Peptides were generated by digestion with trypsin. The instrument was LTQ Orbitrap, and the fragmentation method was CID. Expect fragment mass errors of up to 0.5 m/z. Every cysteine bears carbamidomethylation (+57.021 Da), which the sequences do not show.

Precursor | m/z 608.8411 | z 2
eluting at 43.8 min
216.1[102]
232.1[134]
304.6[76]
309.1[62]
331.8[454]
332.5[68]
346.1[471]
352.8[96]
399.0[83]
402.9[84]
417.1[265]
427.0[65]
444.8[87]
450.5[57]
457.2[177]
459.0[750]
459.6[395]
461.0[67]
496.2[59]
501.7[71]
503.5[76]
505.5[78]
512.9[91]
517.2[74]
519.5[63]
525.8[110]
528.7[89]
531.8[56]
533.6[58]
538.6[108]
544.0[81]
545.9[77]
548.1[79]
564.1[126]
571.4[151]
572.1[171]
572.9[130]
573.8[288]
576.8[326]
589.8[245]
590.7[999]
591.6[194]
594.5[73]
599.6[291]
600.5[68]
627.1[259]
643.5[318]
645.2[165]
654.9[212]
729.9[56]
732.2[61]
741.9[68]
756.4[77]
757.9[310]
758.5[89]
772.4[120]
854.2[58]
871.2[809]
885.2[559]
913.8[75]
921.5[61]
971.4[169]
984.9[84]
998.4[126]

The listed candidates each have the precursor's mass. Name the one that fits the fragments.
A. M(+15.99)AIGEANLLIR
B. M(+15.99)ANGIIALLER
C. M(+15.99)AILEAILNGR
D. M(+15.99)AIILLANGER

The answer is C. Matched ions (b and y): 3 for A, 5 for B, 14 for C and 8 for D.

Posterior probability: 0.99
Peak annotations:
871.2,b8
459.0,y4
885.2,y8
346.1,y3
331.8,b3
643.5,y6
599.6,precursor-H2O^2
417.1,a4
627.1,b6-H2O
572.1,y5
645.2,b6
232.1,y2
998.4,y9
772.4,y7
427.0,b4-H2O